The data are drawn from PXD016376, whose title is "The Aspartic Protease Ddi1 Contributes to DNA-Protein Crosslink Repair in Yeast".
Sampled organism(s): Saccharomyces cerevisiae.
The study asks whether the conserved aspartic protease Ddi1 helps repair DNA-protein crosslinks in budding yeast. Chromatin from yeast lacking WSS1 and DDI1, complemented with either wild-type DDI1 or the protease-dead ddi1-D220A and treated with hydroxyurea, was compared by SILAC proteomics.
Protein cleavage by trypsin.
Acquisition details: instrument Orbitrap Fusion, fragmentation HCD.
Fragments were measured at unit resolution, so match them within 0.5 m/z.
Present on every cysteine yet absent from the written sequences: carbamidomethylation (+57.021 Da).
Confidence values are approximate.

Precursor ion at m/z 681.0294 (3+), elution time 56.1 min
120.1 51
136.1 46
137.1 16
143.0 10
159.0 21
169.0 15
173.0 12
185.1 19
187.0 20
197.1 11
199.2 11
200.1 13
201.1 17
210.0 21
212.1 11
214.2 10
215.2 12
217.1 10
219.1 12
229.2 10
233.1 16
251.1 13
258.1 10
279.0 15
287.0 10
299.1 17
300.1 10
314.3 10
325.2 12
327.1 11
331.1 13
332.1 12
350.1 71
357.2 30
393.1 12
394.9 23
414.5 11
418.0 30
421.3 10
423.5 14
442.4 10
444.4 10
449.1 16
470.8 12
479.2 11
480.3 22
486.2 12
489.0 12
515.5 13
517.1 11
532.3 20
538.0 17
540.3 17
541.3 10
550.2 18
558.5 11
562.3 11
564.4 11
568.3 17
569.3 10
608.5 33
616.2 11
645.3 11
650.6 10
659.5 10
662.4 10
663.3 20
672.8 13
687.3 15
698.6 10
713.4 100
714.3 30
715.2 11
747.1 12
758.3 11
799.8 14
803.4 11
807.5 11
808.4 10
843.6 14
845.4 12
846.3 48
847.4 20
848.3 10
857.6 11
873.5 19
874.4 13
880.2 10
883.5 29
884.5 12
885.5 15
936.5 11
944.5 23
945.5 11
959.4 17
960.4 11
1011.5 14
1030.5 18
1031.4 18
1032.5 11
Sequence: R[Label:13C(6)15N(4)]STNVYDLAQGLPVQFGR[Label:13C(6)15N(4)]
How sure: 0.99
Mods: a heavy SILAC label on R1 and a heavy SILAC label on R18
Formula: C77[13C]12H141N19[15N]8O27
Monoisotopic mass: 2040.0656 Da
Explained intensity: 32%
Bonds covered: 8 of 17
Protein: Casein kinase I homolog 1 (YCK1, P23291)
Residues: 295-312
Assignments: 185.1 -> y1 +R[Label:13C(6)15N(4)], 713.4 -> y6, 357.2 -> y6 2+, 883.5 -> y8 +GL, 1011.5 -> y9 +Q, 568.3 -> b5, 846.3 -> b7 +YD, 959.4 -> b8 +L, 480.3 -> b8 2+, 1030.5 -> b9 +A, 608.5 -> b11 2+ +QG, 327.1 -> a3, 120.1 -> immonium F, 136.1 -> immonium Y, 714.3 -> y6 isotope, 847.4 -> b7 isotope, 884.5 -> y8 isotope, 960.4 -> b8 isotope